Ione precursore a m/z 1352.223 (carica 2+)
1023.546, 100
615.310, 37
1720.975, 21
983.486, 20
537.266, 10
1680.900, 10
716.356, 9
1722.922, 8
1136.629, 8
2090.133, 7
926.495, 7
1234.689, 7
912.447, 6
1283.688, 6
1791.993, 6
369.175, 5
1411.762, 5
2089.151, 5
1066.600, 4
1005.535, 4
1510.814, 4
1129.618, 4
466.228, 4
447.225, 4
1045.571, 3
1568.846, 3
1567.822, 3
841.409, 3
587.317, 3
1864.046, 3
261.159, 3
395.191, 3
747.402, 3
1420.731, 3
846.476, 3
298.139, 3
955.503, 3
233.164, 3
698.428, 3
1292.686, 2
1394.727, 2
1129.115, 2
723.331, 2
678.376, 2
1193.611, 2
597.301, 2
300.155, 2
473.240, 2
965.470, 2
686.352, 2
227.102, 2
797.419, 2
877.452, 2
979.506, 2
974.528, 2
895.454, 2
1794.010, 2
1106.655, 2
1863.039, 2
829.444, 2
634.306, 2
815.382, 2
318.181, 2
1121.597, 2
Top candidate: FLGEPAPEAAPIVQFLPPLTPDQQK
ID confidence: near certain
PTMs: none
Theoretical neutral mass: 2702.4320 Da
Share of listed intensity explained: 83%
Bond coverage: 16 of 24
Precursor neutral mass: 2702.431 Da
Residues the ladder does not order: F1-L2, P5-A6, P7-E8, P11-I12, P21-K25
Interpreted peaks:
* 227.102 = int(EP)
* 233.164 = a2
* 261.159 = b2
* 298.139 = int(EPA)
* 300.155 = int(LGE)
* 318.181 = b3
* 369.175 = int(APEA)
* 395.191 = int(EPAP)
* 447.225 = b4
* 466.228 = int(PAPEA)
* 537.266 = int(PAPEAA)
* 587.317 = a6
* 597.301 = b6-H2O
* 615.310 = b6
* 698.428 = int(PIVQFL)
* 716.356 = y6
* 747.402 = y13-NH3 2+
* 829.444 = y7
* 841.409 = b8
* 912.447 = b9
* 926.495 = y8
* 965.470 = b10-H2O
* 983.486 = b10
* 1005.535 = y9-H2O
* 1023.546 = y9
* 1129.115 = y21 2+
* 1129.618 = y21 2+ 13C
* 1136.629 = y10
* 1193.611 = b12
* 1283.688 = y11
* 1292.686 = b13
* 1394.727 = y12-NH3
* 1411.762 = y12
* 1420.731 = b14
* 1510.814 = y13
* 1567.822 = b15
* 1680.900 = b16
* 1720.975 = y15
* 1791.993 = y16
* 1863.039 = y17
* 1864.046 = y17 13C
* 2089.151 = b20

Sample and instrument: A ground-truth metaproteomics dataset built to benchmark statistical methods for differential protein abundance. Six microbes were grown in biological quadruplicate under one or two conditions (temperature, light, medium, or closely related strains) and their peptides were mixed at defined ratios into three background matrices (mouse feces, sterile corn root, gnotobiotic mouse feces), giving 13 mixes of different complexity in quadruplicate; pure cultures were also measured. Digestion of the proteins employed trypsin. Acquisition: HCD on Orbitrap Exploris 480.